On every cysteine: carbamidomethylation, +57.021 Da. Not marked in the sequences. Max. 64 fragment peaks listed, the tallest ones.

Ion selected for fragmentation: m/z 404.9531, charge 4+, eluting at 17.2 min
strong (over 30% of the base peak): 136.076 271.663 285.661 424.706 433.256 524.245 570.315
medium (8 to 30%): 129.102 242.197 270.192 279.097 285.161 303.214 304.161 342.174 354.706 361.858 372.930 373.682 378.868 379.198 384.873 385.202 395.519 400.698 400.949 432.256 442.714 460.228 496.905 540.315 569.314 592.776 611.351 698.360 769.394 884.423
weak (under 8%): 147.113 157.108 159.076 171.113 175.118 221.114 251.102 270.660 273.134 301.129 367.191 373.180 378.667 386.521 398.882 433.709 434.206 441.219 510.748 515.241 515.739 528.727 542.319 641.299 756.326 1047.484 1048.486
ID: RIYHYDAEHERK - 0.99
Formula: C71H105N23O21 | Precursor error: -1.4 ppm | Matched intensity: 70% | Backbone bonds with an ion: 10 of 11 | From protein: DNA methyltransferase 1-associated protein 1 (LOC113497608, A0A7E5VXE6) | Protein's organism: Trichoplusia ni | Neutral mass: 1615.783 Da | Order taken from the database: R1-I2
Peak annotations: 136.076 (immonium Y), 433.256 (b3), 424.706 (b6²⁺), 570.315 (b4), 285.661 (b4²⁺), 524.245 (y8²⁺), 432.256 (y3), 285.161 (y4²⁺), 385.202 (y6²⁺), 442.714 (y7²⁺), 569.314 (y4), 270.192 (b2), 279.097 (int YD), 460.228 (b7²⁺), 129.102 (y1-H2O), 884.423 (y7), 400.698 (precursor-NH3⁴⁺), 303.214 (y2), 769.394 (y6), 242.197 (a2), 395.519 (y9³⁺), 698.360 (y5), 400.949 (precursor-NH3⁴⁺+i), 592.776 (y9²⁺), 147.113 (y1), 515.739 (b8-H2O²⁺), 367.191 (b5²⁺), 434.206 (y7-NH3²⁺), 1048.486 (b8), 273.134 (int YH-CO), 1047.484 (y8), 542.319 (a4), 515.241 (y8-H2O²⁺), 251.102 (int YD-CO), 301.129 (int YH), 433.709 (y7-H2O²⁺)

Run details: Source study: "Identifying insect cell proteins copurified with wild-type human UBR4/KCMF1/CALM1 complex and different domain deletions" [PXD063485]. Organism: Trichoplusia ni. Recorded for this sample: strain: High Five cells; material: purified recombinant human UBR4/KCMF1/CALM1 complex with copurified insect proteins; extract: HisTrap affinity and size-exclusion purification. Digestion enzyme: trypsin. Fragmentation by HCD; spectra measured on Orbitrap Exploris 480.